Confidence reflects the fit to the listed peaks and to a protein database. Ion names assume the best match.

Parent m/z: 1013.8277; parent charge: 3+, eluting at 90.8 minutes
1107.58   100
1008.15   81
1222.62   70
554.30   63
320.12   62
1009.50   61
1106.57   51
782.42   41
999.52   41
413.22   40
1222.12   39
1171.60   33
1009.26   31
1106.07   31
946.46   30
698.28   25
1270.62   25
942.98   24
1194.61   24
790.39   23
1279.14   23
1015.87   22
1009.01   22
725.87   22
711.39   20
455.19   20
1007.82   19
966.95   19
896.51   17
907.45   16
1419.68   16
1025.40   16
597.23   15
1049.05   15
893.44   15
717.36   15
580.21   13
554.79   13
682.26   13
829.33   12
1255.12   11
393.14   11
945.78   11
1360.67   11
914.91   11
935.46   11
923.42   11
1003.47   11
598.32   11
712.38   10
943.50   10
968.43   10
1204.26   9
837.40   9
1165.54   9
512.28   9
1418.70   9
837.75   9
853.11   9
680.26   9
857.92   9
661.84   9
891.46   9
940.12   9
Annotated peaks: 1107.58 y(10), 1008.15 precursor-NH3³⁺, 554.30 y(10)²⁺, 320.12 b(3), 1106.57 y(20)²⁺ 13C, 782.42 y(7), 999.52 y(18)²⁺, 413.22 y(3), 1106.07 y(20)²⁺, 942.98 y(17)²⁺, 1194.61 y(11), 725.87 y(13)²⁺, 711.39 y(6), 1007.82 precursor-H2O³⁺, 907.45 y(24)³⁺, 1025.40 b(9)-NH3, 1049.05 y(19)²⁺, 893.44 y(16)²⁺, 717.36 y(13)-NH3²⁺, 1360.67 y(24)²⁺, 512.28 y(4), 857.92 y(15)²⁺, 661.84 y(12)²⁺
Assignment: GFDFNTM(+15.99)NVLVALEQQSPDIAQAVHEK plus a sodium ion in place of a proton (+21.982 Da), site not determined (prob. 90%)

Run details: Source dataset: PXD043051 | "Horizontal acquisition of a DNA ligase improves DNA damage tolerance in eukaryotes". The sample was obtained from Adineta vaga. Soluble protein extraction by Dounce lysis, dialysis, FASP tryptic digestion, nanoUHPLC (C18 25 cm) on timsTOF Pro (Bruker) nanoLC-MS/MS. Sample conditions: material: whole animal soluble protein extract. Digestion protease: trypsin. Data acquired on timsTOF Pro.